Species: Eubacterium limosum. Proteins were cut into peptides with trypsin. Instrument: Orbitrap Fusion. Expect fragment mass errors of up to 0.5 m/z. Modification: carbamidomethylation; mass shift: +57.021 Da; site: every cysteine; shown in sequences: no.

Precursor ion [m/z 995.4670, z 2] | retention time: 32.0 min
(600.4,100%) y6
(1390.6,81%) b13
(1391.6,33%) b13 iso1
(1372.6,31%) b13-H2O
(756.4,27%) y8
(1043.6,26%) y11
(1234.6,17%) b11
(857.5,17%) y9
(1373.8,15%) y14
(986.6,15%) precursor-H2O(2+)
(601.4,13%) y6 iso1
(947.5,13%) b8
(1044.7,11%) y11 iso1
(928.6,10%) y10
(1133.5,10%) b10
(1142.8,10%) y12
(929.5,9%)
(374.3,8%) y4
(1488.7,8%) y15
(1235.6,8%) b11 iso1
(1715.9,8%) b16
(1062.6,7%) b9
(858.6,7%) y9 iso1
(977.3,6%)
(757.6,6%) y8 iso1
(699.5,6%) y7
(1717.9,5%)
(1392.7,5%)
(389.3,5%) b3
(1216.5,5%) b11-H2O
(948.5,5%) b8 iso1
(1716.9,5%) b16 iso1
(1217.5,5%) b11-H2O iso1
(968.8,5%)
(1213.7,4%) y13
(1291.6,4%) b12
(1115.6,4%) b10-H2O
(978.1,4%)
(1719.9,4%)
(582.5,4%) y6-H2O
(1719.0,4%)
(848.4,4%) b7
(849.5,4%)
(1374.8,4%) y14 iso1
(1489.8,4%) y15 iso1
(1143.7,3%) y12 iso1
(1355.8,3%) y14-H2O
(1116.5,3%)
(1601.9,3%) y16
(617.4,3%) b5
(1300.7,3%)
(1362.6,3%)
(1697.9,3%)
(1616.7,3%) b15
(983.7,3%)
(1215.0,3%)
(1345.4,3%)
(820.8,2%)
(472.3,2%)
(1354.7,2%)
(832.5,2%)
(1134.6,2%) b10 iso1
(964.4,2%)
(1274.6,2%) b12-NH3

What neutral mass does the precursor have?
Result 1988.919 Da; calc: (m/z − 1.00728) × 2.

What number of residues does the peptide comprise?
Number of residues: 19.

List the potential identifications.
{"CDIIDCAVDATGVPEVGAK": "secure"}

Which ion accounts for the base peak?
m/z 600.4 is labelled y6, which refers to the last 6 residues (PEVGAK), charge 1+.

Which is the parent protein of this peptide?
NAD(P)-dependent oxidoreductase (PTZ04_06920, A0ABT5UM28), residues 100 to 118; number of other genes with the same peptide: 2.

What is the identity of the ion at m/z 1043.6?
The annotation at m/z 1043.6 is y11, which stands for the last 11 residues (DATGVPEVGAK), charge 1+.

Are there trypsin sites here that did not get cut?
Zero.